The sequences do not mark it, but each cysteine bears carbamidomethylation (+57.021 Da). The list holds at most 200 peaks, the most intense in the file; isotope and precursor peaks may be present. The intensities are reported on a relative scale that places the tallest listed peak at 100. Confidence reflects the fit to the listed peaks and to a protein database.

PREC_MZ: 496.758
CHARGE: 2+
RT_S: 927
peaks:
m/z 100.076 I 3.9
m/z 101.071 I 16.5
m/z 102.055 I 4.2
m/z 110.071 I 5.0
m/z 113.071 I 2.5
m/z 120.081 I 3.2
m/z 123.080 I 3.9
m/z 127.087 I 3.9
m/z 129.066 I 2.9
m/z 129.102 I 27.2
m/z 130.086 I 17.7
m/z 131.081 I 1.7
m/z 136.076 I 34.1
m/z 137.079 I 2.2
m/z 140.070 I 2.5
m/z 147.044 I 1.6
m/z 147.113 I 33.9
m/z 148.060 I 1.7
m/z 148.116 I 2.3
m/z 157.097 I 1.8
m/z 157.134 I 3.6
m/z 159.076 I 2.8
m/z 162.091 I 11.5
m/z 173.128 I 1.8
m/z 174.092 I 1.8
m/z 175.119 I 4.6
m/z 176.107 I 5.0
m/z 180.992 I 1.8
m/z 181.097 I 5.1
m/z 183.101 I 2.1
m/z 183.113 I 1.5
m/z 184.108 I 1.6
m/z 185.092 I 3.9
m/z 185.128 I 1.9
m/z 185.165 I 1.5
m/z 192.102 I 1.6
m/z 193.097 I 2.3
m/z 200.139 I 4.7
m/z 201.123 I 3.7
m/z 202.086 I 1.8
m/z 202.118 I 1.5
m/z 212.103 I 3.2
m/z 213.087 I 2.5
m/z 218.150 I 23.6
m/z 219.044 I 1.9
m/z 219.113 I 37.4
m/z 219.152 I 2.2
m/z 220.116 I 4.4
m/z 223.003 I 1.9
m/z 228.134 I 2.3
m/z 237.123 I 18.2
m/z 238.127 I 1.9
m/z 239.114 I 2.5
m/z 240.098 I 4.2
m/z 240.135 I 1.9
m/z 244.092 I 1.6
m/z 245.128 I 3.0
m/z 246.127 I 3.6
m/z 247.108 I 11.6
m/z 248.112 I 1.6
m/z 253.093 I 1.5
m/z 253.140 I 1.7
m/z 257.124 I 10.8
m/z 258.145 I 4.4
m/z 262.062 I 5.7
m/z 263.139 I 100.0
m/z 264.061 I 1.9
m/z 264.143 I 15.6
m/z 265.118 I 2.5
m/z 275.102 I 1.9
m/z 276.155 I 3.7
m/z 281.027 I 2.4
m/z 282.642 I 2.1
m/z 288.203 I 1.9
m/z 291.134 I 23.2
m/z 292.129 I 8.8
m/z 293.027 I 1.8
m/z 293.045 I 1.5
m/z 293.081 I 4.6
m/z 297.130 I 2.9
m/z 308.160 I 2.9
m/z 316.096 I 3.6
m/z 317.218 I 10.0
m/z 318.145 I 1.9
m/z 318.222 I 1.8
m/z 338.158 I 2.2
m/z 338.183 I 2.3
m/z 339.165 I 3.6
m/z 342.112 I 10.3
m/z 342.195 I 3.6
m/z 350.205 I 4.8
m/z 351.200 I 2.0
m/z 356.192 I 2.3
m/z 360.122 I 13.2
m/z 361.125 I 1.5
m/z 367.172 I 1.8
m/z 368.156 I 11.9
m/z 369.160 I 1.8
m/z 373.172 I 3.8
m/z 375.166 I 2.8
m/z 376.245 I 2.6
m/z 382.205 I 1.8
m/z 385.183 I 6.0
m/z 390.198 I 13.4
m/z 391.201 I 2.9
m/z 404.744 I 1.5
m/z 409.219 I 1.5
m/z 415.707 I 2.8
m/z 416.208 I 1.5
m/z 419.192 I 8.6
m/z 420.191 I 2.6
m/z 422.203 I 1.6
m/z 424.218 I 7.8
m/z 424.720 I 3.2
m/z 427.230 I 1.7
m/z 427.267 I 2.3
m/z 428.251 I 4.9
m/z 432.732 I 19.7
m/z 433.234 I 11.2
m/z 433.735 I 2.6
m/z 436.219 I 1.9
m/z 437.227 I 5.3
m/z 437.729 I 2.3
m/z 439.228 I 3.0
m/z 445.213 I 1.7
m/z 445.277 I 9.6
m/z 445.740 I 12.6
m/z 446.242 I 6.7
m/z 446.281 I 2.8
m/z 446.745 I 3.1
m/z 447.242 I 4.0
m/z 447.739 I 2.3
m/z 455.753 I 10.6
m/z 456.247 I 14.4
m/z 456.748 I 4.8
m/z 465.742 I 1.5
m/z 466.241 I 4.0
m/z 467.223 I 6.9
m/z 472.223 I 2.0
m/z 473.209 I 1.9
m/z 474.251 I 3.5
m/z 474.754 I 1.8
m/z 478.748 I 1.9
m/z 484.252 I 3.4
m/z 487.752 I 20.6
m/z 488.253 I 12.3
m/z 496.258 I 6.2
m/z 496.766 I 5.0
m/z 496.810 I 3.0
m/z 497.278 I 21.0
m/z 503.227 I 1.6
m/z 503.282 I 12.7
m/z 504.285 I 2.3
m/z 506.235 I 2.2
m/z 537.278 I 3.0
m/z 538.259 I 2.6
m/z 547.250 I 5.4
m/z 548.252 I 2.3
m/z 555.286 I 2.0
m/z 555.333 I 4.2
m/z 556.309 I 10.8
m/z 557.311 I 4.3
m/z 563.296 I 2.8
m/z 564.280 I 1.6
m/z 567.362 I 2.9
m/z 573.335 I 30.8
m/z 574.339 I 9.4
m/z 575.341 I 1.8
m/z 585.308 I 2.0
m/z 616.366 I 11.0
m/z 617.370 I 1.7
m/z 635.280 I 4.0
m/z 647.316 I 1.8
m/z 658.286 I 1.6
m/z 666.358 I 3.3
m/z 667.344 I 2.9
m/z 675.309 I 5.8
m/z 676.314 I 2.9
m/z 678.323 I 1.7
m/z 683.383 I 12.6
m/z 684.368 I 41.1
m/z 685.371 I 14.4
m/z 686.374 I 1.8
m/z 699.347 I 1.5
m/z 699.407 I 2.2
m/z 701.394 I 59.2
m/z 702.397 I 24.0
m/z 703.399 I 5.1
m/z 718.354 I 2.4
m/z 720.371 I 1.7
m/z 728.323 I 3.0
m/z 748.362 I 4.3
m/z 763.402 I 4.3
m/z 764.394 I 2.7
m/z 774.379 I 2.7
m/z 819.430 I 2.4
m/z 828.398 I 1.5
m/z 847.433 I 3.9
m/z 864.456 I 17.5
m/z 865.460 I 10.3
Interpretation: QTM[+15.9949]LINEK (very strong)
Formula: C41H73N11O15S
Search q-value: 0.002
Measured neutral mass: 991.501 Da
Assigned peaks: 101.071 [a1], 102.055 [imm E], 129.102 [y1-H2O], 130.086 [y1-NH3], 147.113 [y1], 148.116 [y1 iso1], 202.118 [a2], 212.103 [b2-H2O], 213.087 [b2-NH3], 258.145 [y2-H2O], 276.155 [y2], 350.205 [y6-CH4SO^2], 360.122 [b3-NH3], 361.125 [b3-NH3 iso1], 373.172 [y3-NH3], 382.205 [y6^2], 390.198 [y3], 391.201 [y3 iso1], 424.218 [y7-NH3^2], 424.720 [y7-NH3^2 iso1], 432.732 [y7^2], 433.234 [y7^2 iso1], 433.735 [y7^2 iso2], 472.223 [b4-H2O], 473.209 [b4-NH3], 487.752 [parent-H2O^2], 488.253 [internal-M[+15.9949]LIN], 503.282 [y4], 504.285 [y4 iso1], 585.308 [b5-H2O], 616.366 [y5], 617.370 [y5 iso1], 699.347 [b6-H2O], 699.407 [y6-CH4SO], 763.402 [y6], 828.398 [b7-H2O], 864.456 [y7], 865.460 [y7 iso1]

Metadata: Proteins were proteolysed with trypsin. How were the spectra acquired? On Orbitrap Exploris 480, using HCD.